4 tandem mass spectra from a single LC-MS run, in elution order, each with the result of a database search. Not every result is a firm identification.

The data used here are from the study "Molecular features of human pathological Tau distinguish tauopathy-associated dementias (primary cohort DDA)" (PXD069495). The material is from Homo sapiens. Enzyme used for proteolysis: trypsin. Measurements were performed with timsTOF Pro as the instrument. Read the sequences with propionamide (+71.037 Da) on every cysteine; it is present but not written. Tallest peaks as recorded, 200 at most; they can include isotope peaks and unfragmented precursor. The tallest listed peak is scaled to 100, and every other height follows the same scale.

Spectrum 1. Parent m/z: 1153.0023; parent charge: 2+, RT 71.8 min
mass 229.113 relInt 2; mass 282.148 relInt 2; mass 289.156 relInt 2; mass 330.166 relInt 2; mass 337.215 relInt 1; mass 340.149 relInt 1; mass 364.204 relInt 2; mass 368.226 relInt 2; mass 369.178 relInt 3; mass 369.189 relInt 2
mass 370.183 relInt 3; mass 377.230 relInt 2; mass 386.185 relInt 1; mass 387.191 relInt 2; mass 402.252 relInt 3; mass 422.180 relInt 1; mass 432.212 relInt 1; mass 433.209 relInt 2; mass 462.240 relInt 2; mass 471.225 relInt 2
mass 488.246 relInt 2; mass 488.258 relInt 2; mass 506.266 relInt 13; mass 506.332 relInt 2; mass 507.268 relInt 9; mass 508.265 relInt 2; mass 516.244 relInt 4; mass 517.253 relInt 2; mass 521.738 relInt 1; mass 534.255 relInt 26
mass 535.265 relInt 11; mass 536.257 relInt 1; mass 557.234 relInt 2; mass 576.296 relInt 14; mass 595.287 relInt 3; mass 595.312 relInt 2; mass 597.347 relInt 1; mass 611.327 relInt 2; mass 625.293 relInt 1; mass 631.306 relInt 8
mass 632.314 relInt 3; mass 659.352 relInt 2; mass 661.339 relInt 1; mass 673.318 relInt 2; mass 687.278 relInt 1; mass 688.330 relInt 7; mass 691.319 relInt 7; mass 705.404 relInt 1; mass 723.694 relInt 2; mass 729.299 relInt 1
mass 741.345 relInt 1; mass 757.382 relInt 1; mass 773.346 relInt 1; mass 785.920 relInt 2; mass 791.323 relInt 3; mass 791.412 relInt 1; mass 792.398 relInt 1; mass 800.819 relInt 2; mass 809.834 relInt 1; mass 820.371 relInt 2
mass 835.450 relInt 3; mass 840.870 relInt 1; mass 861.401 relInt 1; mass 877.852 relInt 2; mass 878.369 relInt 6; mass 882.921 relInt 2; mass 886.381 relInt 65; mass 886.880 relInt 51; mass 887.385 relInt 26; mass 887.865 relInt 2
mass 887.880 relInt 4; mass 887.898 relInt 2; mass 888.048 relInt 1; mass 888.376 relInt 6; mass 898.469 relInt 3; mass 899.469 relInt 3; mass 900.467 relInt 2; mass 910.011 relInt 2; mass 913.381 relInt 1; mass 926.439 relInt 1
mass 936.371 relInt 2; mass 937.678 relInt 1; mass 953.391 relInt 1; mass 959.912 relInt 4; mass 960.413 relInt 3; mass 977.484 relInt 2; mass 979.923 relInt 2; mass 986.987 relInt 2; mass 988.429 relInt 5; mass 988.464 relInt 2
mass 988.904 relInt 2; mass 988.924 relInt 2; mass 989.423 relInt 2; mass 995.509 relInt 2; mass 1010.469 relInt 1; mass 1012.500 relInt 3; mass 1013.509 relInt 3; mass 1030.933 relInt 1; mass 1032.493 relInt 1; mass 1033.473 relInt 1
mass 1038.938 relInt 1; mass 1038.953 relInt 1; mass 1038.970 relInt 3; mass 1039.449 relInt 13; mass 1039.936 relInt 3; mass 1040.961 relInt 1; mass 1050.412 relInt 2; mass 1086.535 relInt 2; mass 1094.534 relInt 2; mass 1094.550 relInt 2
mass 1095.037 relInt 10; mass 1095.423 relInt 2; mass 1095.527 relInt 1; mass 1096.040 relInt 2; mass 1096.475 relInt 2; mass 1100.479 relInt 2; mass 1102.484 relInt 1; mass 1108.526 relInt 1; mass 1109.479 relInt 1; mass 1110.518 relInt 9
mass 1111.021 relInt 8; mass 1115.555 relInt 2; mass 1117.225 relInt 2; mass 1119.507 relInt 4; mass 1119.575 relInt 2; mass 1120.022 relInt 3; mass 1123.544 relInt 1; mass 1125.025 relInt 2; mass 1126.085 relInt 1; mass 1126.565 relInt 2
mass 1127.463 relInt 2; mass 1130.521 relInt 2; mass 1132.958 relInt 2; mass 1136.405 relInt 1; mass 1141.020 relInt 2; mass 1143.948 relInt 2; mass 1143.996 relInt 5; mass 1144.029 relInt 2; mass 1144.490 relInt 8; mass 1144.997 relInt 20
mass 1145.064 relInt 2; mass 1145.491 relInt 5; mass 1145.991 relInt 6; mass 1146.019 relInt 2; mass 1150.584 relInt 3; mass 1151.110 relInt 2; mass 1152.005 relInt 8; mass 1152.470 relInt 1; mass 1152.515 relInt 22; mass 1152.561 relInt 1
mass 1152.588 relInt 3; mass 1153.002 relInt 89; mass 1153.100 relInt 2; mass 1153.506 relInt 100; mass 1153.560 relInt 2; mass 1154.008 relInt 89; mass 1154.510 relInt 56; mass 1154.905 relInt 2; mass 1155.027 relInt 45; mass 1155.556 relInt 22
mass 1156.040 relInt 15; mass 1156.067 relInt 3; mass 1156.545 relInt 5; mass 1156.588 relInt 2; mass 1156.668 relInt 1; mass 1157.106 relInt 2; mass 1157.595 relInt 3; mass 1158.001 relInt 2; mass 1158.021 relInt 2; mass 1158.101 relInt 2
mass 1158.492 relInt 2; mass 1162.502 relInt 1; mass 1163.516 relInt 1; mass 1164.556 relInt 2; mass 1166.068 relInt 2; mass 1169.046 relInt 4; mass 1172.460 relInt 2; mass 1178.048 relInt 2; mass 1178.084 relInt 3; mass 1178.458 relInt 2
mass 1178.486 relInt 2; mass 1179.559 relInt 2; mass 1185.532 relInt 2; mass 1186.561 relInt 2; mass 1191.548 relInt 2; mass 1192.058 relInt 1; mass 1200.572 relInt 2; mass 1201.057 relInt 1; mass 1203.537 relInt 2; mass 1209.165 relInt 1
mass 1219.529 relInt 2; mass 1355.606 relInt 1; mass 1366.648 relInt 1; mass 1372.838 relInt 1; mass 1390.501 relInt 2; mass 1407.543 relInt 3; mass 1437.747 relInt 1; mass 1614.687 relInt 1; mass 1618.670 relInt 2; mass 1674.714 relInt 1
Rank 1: DLTGFPGPLNDQDN(deam)EDCINR
Conf.: 90%
Other contenders: none close
Modifications: deamidation on N14 | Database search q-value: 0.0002 | From protein: Alpha-2-macroglobulin (A2M, P01023)
Fragment matches: 289.16 = y2; 330.17 = b3; 369.18 = b4-H2O; 387.19 = b4; 402.25 = y3; 516.24 = b5-H2O; 517.25 = b5-H2O M+1; 534.26 = b5; 576.30 = y4; 631.31 = b6; 632.31 = b6 M+1; 673.32 = y5-H2O; 688.33 = b7; 691.32 = y5; 800.82 = y13-NH3++; 820.37 = y6; 877.85 = y15-NH3++; 886.38 = y15++; 886.88 = y15++ M+1; 887.39 = y15++ M+2; 887.88 = y15++ M+3; 898.47 = b9; 959.91 = y16++; 960.41 = y16++ M+1; 979.92 = y17-NH3++; 988.43 = y17++; 988.92 = y17++ M+1; 989.42 = y17++ M+2; 1012.50 = b10; 1013.51 = b10 M+1; 1038.97 = y18++; 1050.41 = y8; 1110.52 = b11-NH3; 1144.00 = prec-H2O++; 1144.49 = prec-NH3++; 1145.00 = prec-NH3++ M+1; 1145.49 = prec-NH3++ M+2; 1145.99 = prec-NH3++ M+3; 1153.00 = prec++; 1153.51 = prec++ M+1; 1154.01 = prec++ M+2; 1154.51 = prec++ M+3; 1178.49 = y9; 1390.50 = y11-NH3; 1407.54 = y11; 1614.69 = b15; 1674.71 = y14

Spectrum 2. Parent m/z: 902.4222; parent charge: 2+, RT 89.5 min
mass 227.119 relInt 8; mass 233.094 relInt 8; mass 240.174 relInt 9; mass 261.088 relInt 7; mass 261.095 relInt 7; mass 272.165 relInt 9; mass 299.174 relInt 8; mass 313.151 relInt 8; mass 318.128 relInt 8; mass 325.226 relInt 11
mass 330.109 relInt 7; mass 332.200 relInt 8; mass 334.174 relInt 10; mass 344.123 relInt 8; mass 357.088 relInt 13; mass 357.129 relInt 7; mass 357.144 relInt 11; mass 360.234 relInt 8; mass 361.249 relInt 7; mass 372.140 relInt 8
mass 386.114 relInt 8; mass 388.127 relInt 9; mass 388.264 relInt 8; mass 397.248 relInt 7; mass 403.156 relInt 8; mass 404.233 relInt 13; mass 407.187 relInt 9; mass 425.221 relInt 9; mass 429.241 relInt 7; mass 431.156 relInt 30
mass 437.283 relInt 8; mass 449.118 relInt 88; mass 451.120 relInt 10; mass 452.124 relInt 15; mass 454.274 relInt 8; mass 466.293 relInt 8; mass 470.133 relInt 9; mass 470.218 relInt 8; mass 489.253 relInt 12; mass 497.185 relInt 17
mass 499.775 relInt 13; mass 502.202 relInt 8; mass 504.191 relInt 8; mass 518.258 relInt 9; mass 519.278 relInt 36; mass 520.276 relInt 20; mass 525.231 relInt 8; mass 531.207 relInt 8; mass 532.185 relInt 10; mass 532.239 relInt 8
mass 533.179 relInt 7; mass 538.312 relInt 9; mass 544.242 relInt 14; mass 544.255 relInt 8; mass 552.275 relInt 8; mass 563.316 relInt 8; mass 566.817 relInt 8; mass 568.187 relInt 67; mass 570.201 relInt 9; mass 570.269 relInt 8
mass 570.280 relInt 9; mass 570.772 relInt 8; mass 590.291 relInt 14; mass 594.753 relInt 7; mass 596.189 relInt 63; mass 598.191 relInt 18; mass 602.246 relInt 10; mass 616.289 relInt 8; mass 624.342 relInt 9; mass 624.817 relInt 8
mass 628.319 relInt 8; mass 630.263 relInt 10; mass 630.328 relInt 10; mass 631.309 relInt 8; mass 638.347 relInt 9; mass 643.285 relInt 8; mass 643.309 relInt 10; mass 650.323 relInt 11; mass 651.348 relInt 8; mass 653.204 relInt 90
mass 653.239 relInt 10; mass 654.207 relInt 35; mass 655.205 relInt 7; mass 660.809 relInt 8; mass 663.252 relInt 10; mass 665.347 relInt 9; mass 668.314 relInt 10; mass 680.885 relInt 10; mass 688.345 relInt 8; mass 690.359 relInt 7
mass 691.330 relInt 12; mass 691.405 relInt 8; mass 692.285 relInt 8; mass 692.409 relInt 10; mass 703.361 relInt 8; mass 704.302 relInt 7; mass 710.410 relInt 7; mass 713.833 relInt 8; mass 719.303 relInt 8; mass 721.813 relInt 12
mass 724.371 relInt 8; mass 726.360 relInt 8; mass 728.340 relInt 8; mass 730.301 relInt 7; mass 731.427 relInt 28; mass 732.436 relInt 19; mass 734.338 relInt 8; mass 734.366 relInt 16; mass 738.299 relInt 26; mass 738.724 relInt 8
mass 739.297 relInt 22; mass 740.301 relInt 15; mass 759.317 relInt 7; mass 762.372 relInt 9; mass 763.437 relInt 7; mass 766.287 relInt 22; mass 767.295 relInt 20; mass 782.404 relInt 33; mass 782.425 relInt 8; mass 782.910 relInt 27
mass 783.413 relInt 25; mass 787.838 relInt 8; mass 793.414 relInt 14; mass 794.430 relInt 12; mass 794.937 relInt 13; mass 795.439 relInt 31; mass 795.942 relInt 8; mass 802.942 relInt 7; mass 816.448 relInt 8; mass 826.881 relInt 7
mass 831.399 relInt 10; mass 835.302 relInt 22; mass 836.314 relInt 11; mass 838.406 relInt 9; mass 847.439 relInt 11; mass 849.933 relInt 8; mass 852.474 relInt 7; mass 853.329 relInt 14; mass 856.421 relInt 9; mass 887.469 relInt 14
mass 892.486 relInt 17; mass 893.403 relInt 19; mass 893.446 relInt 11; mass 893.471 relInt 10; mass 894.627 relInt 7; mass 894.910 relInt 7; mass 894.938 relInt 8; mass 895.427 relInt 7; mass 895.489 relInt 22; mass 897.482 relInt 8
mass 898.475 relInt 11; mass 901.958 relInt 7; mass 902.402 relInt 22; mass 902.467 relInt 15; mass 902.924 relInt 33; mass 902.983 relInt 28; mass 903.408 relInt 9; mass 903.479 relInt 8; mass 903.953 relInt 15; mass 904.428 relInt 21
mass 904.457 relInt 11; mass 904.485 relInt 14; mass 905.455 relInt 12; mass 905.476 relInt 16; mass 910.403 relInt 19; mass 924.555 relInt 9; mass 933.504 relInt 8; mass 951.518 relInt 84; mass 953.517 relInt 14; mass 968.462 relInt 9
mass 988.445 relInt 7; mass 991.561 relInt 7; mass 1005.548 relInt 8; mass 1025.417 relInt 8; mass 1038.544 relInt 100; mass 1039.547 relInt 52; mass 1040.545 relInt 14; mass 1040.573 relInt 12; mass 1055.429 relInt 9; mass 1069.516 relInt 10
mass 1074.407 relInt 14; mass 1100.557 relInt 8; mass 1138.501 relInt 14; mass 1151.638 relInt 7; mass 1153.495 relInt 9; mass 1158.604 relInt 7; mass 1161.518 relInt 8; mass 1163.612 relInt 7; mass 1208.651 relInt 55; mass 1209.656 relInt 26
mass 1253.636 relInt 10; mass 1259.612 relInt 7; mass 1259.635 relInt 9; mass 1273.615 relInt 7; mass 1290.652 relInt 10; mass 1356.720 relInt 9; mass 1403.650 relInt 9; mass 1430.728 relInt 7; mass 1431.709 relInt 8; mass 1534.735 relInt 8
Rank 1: (fo)-MCDFGISGYLVDSVAK
Conf.: 40%
Other contenders: none close
Fragment matches: 334.17 = internal GYL; 449.12 = b3; 519.28 = y5; 520.28 = y5 M+1; 568.19 = a4; 596.19 = b4; 653.20 = b5; 654.21 = b5 M+1; 655.21 = b5 M+2; 731.43 = y7; 732.44 = y7 M+1; 738.30 = a6; 739.30 = a6 M+1; 740.30 = a6 M+2; 766.29 = b6; 767.30 = b6 M+1; 835.30 = b7-H2O; 853.33 = b7; 893.40 = prec-H2O++; 933.50 = y9-H2O; 951.52 = y9; 1038.54 = y10; 1039.55 = y10 M+1; 1040.55 = y10 M+2; 1151.64 = y11; 1208.65 = y12; 1209.66 = y12 M+1

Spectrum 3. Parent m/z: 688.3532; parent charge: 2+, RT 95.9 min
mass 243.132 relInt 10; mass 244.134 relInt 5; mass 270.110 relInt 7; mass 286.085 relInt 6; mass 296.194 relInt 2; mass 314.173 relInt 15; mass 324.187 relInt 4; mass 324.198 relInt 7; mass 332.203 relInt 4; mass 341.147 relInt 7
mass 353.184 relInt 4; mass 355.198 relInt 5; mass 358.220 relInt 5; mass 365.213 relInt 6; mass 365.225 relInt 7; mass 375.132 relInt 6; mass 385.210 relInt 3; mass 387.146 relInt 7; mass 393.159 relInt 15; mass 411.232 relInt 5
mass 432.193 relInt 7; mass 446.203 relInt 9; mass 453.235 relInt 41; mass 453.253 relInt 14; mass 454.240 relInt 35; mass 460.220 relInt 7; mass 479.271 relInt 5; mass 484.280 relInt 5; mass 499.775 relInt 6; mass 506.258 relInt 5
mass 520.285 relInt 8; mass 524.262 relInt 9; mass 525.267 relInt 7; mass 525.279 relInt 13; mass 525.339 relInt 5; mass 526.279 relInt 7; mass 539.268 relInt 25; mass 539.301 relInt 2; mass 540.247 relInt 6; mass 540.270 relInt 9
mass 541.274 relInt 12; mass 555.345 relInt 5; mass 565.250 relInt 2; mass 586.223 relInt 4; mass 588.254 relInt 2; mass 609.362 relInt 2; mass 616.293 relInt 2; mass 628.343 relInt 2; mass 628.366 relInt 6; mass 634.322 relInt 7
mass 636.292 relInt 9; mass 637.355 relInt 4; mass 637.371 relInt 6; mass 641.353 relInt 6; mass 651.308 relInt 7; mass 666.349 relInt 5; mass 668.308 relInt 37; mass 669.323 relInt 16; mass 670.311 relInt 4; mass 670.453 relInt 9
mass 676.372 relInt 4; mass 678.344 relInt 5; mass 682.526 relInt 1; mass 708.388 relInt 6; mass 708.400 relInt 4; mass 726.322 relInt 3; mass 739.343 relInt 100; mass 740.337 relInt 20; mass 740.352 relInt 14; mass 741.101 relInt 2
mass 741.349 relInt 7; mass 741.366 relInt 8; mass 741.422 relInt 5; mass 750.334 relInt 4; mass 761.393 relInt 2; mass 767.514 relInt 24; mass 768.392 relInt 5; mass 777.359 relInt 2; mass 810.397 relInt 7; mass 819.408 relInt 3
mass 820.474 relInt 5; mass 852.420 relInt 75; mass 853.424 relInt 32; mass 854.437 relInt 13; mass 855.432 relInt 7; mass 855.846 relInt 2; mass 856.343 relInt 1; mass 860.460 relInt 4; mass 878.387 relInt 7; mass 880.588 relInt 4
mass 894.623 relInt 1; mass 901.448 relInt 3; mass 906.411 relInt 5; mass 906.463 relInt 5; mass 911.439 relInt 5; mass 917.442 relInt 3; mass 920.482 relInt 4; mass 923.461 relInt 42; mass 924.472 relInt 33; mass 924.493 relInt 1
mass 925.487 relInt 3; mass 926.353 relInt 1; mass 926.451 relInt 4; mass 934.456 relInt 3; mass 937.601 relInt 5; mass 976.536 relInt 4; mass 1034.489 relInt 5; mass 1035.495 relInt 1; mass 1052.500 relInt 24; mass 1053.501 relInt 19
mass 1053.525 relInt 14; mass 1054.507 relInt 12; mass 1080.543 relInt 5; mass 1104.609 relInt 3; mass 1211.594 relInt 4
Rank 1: (pyro)-EVIEAIAECAFK
Conf.: 75%
Other contenders: none close
Fragment matches: 243.13 = internal IE; 296.19 = a3; 324.19 = b3; 365.21 = y3; 375.13 = internal AEC; 393.16 = internal CAF; 453.24 = b4; 506.26 = b5-H2O; 524.26 = b5; 525.27 = b5 M+1; 539.27 = y4; 540.27 = y4 M+1; 637.36 = b6; 668.31 = y5; 708.39 = b7; 739.34 = y6; 740.35 = y6 M+1; 741.35 = y6 M+2; 819.41 = b8-H2O; 852.42 = y7; 853.42 = y7 M+1; 923.46 = y8; 1034.49 = y9-H2O; 1035.50 = y9-H2O M+1; 1052.50 = y9; 1053.50 = y9 M+1; 1054.51 = y9 M+2; 1211.59 = b11-H2O

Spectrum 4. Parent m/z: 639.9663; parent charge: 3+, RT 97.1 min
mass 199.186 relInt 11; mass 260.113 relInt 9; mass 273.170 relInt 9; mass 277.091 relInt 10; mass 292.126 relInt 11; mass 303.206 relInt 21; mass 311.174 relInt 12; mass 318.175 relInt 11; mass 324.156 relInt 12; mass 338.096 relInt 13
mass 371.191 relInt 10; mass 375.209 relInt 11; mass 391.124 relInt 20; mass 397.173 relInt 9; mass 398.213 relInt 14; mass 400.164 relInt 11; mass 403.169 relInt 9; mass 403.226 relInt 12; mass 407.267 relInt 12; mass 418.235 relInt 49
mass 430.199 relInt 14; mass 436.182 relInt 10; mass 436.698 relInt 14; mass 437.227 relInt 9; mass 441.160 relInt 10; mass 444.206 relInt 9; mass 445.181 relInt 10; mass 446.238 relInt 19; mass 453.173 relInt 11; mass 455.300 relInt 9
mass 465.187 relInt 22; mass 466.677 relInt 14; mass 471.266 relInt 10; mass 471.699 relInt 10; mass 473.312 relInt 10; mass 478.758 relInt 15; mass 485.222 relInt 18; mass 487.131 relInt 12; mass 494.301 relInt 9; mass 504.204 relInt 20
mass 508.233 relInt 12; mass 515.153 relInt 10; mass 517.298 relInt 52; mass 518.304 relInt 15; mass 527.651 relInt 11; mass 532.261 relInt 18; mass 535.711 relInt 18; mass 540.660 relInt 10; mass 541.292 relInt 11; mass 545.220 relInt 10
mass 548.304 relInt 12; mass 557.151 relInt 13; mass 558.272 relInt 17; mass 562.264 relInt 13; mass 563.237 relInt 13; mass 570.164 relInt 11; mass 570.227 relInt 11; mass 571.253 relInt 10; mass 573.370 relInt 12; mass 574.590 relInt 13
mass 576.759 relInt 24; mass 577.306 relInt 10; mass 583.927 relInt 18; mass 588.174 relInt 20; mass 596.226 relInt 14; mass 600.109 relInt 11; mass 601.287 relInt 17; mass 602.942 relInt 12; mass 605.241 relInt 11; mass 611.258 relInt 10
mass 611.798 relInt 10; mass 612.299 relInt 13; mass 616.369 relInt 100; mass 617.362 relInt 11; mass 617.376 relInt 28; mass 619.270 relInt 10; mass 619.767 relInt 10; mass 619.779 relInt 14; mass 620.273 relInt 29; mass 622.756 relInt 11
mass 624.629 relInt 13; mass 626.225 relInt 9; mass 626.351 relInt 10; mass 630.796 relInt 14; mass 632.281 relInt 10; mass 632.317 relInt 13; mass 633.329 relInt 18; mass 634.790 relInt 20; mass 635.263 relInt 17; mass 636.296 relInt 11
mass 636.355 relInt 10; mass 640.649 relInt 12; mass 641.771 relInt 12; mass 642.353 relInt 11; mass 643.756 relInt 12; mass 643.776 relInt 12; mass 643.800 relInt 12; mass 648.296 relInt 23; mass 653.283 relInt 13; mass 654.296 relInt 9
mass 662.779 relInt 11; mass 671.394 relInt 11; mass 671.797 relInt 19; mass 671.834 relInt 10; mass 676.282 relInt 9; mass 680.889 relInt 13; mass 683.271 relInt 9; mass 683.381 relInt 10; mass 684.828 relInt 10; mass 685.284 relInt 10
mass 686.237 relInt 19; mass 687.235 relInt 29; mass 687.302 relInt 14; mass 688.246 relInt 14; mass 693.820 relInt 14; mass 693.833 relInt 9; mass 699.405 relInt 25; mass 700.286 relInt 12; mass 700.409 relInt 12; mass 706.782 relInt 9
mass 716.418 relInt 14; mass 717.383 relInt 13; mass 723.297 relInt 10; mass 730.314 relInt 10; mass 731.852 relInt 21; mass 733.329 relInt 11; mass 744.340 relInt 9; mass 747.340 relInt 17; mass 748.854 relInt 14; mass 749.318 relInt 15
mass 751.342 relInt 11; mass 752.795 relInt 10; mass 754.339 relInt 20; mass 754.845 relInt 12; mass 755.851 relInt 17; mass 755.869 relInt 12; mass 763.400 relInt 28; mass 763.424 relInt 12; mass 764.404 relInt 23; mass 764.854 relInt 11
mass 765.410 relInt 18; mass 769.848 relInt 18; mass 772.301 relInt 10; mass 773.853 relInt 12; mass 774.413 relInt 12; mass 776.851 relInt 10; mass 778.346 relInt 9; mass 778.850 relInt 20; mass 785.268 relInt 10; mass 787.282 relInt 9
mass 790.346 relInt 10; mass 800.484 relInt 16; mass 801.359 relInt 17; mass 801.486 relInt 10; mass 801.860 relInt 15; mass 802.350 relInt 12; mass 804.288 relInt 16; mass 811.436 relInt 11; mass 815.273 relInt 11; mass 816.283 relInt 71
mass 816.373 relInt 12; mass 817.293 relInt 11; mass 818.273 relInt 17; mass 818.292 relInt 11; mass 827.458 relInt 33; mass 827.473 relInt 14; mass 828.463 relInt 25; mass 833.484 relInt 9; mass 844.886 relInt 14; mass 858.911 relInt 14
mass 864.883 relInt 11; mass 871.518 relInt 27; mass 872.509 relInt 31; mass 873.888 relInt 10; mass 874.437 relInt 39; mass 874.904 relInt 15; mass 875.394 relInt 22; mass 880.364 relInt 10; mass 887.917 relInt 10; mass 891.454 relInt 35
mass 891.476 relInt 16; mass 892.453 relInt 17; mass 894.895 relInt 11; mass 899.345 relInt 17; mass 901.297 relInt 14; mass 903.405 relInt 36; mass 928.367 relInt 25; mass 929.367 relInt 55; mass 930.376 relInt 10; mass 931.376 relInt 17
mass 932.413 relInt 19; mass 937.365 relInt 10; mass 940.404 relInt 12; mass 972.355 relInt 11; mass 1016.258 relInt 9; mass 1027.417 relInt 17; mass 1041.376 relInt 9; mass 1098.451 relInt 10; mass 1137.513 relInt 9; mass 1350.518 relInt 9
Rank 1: LGFSEVELVQM(ox)VVDGVK + an iron(III) ion in place of three protons (+52.911 Da) (site open)
Conf.: 90%
Other contenders: none close
From protein: Creatine kinase B-type (CKB, P12277)
Fragment matches: 303.21 = y3; 371.19 = internal VVDG; 418.24 = y4; 437.23 = y8-H2O++; 446.24 = y8++; 517.30 = y5; 518.30 = y5 M+1; 616.37 = y6; 617.38 = y6 M+1; 686.24 = b6; 699.41 = y7-CH4SO; 700.41 = y7-CH4SO M+1; 763.40 = y7; 764.40 = y7 M+1; 765.41 = y7 M+2; 787.28 = a7; 815.27 = b7; 874.44 = y8-NH3; 891.45 = y8; 892.45 = y8 M+1; 928.37 = b8; 1027.42 = b9